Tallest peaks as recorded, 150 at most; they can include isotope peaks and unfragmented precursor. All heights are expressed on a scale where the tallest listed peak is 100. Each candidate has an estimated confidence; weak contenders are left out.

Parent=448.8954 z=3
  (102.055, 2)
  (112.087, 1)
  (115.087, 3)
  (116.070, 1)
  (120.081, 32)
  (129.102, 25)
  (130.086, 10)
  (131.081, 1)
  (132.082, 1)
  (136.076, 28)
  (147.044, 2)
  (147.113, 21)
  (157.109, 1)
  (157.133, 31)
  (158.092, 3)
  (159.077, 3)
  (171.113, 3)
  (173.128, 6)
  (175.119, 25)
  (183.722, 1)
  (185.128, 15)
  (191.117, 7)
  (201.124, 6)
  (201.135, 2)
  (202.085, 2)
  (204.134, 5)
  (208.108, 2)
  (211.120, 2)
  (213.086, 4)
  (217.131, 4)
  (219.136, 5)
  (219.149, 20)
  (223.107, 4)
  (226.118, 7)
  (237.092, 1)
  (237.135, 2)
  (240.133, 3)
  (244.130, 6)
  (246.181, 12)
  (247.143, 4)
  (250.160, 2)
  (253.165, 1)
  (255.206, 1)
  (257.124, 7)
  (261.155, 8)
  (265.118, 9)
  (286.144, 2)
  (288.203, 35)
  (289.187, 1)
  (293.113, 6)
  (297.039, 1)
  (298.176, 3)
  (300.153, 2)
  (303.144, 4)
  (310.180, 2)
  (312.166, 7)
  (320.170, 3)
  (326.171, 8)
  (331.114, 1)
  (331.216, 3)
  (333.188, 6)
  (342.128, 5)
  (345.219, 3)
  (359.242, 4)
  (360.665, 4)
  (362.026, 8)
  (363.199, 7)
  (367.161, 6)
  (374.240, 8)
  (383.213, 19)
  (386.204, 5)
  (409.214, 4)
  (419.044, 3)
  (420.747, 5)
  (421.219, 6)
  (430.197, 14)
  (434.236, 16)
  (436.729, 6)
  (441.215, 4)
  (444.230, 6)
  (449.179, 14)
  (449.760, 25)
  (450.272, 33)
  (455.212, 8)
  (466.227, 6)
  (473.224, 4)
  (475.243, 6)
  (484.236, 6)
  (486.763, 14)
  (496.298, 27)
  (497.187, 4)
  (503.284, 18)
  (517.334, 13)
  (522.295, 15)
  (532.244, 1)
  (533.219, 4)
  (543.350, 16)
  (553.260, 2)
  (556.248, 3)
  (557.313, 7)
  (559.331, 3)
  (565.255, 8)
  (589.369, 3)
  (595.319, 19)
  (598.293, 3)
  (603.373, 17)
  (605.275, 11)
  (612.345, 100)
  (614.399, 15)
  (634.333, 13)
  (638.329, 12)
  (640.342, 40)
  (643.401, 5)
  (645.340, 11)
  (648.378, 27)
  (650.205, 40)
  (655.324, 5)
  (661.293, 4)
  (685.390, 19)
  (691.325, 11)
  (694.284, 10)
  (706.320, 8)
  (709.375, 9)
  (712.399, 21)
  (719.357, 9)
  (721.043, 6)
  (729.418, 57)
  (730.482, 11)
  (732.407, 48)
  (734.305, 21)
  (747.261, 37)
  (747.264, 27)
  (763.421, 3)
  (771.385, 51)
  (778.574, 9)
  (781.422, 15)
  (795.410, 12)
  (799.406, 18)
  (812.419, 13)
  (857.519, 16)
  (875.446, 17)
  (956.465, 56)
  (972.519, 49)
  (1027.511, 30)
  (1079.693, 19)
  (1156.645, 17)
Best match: VFAAGQMHELGGK
Certainty: 99%
Mods: none
Molecular formula: C59H93N17O17S
Matched intensity: 20%
Cleavages seen: 10 of 12
Protein: RRM domain-containing protein (CHLRE_12g560300v5, A0A2K3D5I3)
Species: Chlamydomonas reinhardtii
Neutral mass: 1343.664 Da
Stretches of unproven order: V1-F2, G5-Q6
Assigned peaks: 102.055 imm(E), 120.081 imm(F), 129.102 y1-H2O+, 130.086 y1-NH3+, 131.081 y3++, 147.113 y1+, 204.134 y2+, 219.149 a2+, 244.130 y3-NH3+, 247.143 b2+, 257.124 internal AGQ, 261.155 y3+, 312.166 y6-NH3++, 374.240 y4+, 441.215 y8-H2O++, 503.284 y5+, 640.342 y6+, 771.385 y7+, 956.465 y9+, 1027.511 y10+

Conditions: organism=Chlamydomonas reinhardtii. Experimental condition: material: cells, membrane-enriched pellet; treatment: control (UV-B blocked); time: 16 h; medium: High Salt Medium. Protease for the digest: trypsin. The experiment used Q Exactive HF as its mass spectrometer.